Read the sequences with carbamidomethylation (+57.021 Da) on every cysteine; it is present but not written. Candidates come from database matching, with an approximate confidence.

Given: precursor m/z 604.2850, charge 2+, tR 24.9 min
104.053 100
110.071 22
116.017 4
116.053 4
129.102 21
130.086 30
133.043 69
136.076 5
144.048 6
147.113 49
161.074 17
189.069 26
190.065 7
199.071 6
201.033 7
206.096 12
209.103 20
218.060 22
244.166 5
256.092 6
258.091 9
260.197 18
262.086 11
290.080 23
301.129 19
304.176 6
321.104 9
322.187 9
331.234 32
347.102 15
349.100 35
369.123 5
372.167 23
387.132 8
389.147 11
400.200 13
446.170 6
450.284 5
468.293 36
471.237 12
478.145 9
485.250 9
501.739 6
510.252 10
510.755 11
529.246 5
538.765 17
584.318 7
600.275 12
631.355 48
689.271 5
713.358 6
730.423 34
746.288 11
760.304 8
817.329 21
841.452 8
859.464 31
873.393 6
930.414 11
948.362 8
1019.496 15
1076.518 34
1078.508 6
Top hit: MGCEVYHALK
Probability correct: 99%
Also possible: none
PTMs: only the fixed ones
Molecular formula: C52H82N14O15S2
Theoretical neutral mass: 1206.5526 Da
Share of listed intensity explained: 84%
Cleavages seen: 9 of 9
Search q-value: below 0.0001
Residues the ladder does not order: none
Explained peaks: 147.113 is y1; 260.197 is y2; 331.234 is y3; 468.293 is y4; 631.355 is y5; 730.423 is y6; 859.464 is y7; 1019.496 is y8; 510.252 is y8 2+; 1076.518 is y9; 538.765 is y9 2+; 189.069 is b2; 349.100 is b3; 478.145 is b4; 948.362 is b8; 129.102 is y1-H2O; 130.086 is y1-NH3; 450.284 is y4-H2O; 841.452 is y7-H2O; 501.739 is y8-NH3 2+; 161.074 is a2; 321.104 is a3; 190.065 is int. GC-CO; 209.103 is int. HA; 218.060 is int. GC; 262.086 is int. CE-CO; 290.080 is int. CE; 301.129 is int. YH; 322.187 is int. HAL; 347.102 is int. GCE; 372.167 is int. YHA; 389.147 is int. CEV; 400.200 is int. VYH; 446.170 is int. GCEV; 471.237 is int. VYHA; 485.250 is int. YHAL; 104.053 is M immonium; 110.071 is H immonium; 133.043 is C(cam) immonium; 136.076 is Y immonium; 510.755 is y8 2+ iso1

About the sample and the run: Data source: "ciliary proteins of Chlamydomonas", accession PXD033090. Source organism: Chlamydomonas reinhardtii. Experimental condition: strain: 21gr (CC-1690, mt+); genotype: wild type; material: cilia. Proteins were digested with trypsin. Which instrument and fragmentation? Q Exactive HF and HCD.